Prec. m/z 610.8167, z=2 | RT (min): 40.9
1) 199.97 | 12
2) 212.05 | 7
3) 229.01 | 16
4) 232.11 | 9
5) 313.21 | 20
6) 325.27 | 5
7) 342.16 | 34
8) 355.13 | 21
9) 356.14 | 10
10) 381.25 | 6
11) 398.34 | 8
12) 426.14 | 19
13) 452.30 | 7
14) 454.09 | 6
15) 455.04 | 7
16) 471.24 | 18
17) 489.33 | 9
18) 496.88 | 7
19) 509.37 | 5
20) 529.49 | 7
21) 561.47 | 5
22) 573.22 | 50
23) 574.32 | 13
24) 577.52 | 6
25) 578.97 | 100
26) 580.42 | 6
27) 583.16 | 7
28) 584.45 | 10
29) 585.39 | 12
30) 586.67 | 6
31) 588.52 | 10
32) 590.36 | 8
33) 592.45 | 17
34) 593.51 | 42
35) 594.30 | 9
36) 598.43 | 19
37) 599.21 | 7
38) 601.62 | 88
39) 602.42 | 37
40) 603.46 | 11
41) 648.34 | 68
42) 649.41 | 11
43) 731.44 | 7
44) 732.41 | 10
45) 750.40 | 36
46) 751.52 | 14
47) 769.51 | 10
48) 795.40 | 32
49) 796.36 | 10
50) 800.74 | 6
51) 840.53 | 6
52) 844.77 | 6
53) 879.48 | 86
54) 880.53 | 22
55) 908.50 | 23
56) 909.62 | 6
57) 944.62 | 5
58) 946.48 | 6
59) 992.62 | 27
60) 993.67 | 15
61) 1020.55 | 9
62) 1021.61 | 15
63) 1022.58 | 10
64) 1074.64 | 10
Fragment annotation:
489.33 → y4
750.40 → y6 +FN
879.48 → y7 +E
992.62 → y8 +I
496.88 → y8 2+
229.01 → b2 +NN
342.16 → b3 +I
471.24 → b4 +E
946.48 → b8
1074.64 → b9 +Q
212.05 → b2-NH3
325.27 → b3-NH3
454.09 → b4-NH3
732.41 → b6 or y6-H2O
601.62 → parent-H2O 2+
751.52 → y6 iso1
880.53 → y7 iso1
993.67 → y8 iso1
Hits:
  NNIEFNTIQK | 99%
Theoretical neutral mass: 1219.6197 Da
Precursor mass error: -0.7 ppm
Matched intensity: 36%
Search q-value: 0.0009
Measured neutral mass: 1219.619 Da

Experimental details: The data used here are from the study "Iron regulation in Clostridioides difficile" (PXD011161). organism=Clostridioides difficile 050-P50-2011. Sample details: material: cells (cytoplasmic proteome); genotype: wild type; treatment: high iron; dose: 15 µM iron; time: exponential growth phase; medium: Clostridium difficile minimal medium (CDMM). Enzyme used for proteolysis: trypsin. The mass spectrometer used was LTQ Orbitrap Elite, with CID as the fragmentation method. Fragment masses are of low resolution, good to about 0.5 m/z.